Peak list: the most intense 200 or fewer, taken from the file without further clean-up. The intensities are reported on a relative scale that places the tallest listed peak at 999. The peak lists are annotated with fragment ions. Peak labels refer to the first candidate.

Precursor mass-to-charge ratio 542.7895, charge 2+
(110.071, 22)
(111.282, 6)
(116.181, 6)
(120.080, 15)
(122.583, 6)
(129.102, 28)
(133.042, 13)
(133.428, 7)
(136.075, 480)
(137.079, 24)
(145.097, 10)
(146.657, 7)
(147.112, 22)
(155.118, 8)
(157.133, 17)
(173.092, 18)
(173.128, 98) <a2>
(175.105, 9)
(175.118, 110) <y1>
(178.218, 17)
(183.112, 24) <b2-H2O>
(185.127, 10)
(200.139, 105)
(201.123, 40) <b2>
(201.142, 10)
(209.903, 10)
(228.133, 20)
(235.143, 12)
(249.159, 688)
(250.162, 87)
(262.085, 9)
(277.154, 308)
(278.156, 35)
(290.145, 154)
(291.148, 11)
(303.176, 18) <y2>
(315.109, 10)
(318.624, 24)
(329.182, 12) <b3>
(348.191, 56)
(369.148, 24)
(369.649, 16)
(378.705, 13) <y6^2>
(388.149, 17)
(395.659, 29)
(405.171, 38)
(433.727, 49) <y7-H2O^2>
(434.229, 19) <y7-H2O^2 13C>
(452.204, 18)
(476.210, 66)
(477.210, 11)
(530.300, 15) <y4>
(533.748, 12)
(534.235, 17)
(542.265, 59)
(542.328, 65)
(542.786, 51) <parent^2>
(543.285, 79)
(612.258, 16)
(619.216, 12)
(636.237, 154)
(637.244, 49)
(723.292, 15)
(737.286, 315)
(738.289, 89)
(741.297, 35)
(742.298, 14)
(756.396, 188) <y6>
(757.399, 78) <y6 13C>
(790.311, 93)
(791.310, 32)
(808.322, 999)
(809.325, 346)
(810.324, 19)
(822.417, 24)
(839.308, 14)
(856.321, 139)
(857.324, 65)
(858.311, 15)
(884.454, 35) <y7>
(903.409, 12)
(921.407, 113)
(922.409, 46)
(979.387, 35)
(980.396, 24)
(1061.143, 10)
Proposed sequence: SIQPEQVQR
Est. probability: 0.90
PTMs: none; Monoisotopic mass: 1083.5673 Da; Explained intensity: 12%; Bonds covered: 5 of 8; Source protein: Proton-coupled zinc antiporter SLC30A9, mitochondrial (SLC30A9, Q6PML9); Position in protein: 453-461; Species: Homo sapiens

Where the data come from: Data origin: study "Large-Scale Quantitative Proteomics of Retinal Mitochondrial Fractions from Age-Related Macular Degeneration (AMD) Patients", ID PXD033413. Species: Homo sapiens. Conditions of this sample: material: retinal pigment epithelium, organelle-enriched fraction; clinical group: early AMD (Minnesota Grading System stage 2). The peptides come from proteins digested with trypsin. The mass spectrometer was Orbitrap Fusion Lumos.